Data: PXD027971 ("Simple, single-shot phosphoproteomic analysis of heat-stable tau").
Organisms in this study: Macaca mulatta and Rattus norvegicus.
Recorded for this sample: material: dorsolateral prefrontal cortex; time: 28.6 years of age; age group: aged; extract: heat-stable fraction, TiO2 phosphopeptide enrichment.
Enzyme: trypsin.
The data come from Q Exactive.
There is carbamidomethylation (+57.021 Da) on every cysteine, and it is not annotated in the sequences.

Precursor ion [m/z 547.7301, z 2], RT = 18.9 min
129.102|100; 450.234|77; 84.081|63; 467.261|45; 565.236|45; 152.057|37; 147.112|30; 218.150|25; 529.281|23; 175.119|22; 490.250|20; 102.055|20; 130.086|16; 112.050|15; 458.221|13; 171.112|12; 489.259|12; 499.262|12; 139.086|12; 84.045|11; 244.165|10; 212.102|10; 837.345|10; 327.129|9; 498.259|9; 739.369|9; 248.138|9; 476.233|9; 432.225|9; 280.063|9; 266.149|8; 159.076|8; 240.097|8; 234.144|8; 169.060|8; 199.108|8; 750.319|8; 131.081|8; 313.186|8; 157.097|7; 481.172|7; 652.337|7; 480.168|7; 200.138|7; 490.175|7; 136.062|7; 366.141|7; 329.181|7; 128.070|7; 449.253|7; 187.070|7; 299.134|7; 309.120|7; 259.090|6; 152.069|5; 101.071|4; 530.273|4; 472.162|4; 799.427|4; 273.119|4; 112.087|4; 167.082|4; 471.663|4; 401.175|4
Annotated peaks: 147.11 y1 +K, 244.17 y2 +P, 565.24 y5 +PGS(ph), 750.32 y7 +GQ, 837.35 y8 +S, 187.07 b2 +EG, 129.10 y1-H2O, 130.09 y1-NH3, 313.19 y3-H3PO4, 467.26 y5-H3PO4, 652.34 y7-H3PO4, 739.37 y8-H3PO4, 169.06 b2-H2O, 240.10 b3-H2O, 327.13 b4-H2O, 102.06 a1, 159.08 a2, 273.12 int. SGQ, 84.05 immonium E-H2O, 84.08 immonium K-NH3, 101.07 immonium Q
Match: EGASGQPGS(ph)PK
Conf.: 99%
Modifications: phosphorylation on S9
Calculated monoisotopic mass: 1093.4441 Da
Cleavages seen: 6 of 10
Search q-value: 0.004